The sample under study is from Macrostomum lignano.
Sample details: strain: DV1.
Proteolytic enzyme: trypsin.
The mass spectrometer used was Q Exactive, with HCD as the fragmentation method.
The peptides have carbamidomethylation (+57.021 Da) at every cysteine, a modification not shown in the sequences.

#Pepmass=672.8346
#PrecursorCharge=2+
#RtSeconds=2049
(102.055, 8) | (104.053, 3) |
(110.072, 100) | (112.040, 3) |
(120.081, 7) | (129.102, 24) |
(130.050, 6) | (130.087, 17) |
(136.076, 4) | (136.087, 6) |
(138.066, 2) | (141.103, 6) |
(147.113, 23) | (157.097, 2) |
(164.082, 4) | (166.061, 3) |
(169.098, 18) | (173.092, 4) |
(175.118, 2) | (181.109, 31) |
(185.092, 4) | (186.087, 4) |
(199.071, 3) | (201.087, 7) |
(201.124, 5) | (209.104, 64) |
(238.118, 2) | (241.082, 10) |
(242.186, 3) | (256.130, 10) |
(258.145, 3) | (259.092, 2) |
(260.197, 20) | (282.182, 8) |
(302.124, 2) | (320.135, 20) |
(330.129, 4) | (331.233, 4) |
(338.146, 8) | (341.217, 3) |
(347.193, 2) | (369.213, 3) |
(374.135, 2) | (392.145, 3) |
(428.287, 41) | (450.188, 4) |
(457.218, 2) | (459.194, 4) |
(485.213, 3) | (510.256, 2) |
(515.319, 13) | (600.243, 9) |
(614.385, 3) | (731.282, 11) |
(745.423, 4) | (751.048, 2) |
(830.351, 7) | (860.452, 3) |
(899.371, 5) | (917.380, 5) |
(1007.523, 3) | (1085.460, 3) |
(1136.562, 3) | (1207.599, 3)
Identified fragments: 110.072 -> imm. H, 209.104 -> b2, 428.287 -> y4, 181.109 -> a2, 129.102 -> y1-H2O, 147.113 -> y1, 260.197 -> y2, 320.135 -> b3-H2O, 169.098 -> PA internal, 130.087 -> y1-NH3, 515.319 -> y5, 731.282 -> b6, 256.130 -> SPA internal, 600.243 -> b5, 102.055 -> imm. E, 282.182 -> PAL internal, 338.146 -> b3, 830.351 -> b7, 201.087 -> AE internal, 120.081 -> imm. F, 141.103 -> PA-CO internal, 899.371 -> b8-H2O, 917.380 -> b8, 450.188 -> b8-H2O++, 185.092 -> SP internal, 745.423 -> y7, 331.233 -> y3, 459.194 -> b8++, 173.092 -> AE-CO internal, 242.186 -> y2-H2O, 369.213 -> SPAL internal, 104.053 -> imm. M, 1007.523 -> y9, 392.145 -> EFD internal, 485.213 -> b4, 614.385 -> y6, 1136.562 -> y10, 1207.599 -> y11, 860.452 -> y8, 1085.460 -> b10, 157.097 -> SP-CO internal, 374.135 -> EFD-H2O internal, 238.118 -> SPA-H2O internal, 457.218 -> a4
Proposed sequence: HAEFDMVSPALK - high, 99%
Chemical formula: C60H93N15O18S
Cleavages seen: 11 of 11
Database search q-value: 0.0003
Observed mass: 1343.655 Da
Residues whose order the peaks leave open: none